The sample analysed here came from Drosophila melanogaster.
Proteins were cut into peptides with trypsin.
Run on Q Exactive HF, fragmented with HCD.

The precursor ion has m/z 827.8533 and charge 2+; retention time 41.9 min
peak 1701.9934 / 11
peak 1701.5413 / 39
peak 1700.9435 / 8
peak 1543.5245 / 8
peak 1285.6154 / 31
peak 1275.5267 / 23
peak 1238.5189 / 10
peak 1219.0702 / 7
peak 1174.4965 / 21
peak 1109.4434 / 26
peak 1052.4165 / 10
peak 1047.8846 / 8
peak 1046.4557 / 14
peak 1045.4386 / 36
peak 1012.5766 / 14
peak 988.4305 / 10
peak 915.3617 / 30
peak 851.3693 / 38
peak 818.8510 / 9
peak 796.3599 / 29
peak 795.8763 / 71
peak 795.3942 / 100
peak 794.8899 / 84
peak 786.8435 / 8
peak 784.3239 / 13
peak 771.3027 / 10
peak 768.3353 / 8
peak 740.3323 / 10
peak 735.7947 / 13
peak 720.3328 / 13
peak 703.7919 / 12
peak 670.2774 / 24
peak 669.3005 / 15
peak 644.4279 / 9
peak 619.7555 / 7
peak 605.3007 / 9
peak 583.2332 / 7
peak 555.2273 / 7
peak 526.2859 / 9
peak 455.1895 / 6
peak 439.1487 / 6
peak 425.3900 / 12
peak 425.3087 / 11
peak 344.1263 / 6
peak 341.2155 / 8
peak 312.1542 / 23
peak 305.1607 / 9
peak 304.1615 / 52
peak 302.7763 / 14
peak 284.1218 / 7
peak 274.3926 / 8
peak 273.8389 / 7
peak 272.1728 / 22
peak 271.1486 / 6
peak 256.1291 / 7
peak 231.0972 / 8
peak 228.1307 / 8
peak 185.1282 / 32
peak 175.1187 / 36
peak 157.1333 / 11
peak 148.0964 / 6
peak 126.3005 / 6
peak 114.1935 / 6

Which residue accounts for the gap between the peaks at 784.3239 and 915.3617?
The gap equals 131.0378 and corresponds to methionine (M), which has a residue mass of 131.0405.

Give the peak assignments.
* 157.1333 = a2
* 175.1187 = y1
* 185.1282 = b2
* 272.1728 = y2
* 555.2273 = y9^2+
* 605.3007 = y5-CH4SO
* 619.7555 = y10^2+
* 669.3005 = y5
* 670.2774 = y11^2+
* 703.7919 = y12-CH4SO^2+
* 720.3328 = y6-CH4SO
* 735.7947 = y12^2+
* 740.3323 = b7
* 771.3027 = y13^2+
* 784.3239 = y6
* 818.8510 = p-H2O^2+
* 851.3693 = y7-CH4SO
* 915.3617 = y7
* 988.4305 = y8-CH4SO
* 1052.4165 = y8
* 1109.4434 = y9
* 1174.4965 = y10-CH4SO

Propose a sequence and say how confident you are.
  IAMTEGHMDSYM(ox)PR (98%)

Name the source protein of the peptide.
Small ribosomal subunit protein mS29 (mRpS29, Q9W253), residues 310 to 323.

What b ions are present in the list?
b2 and b7.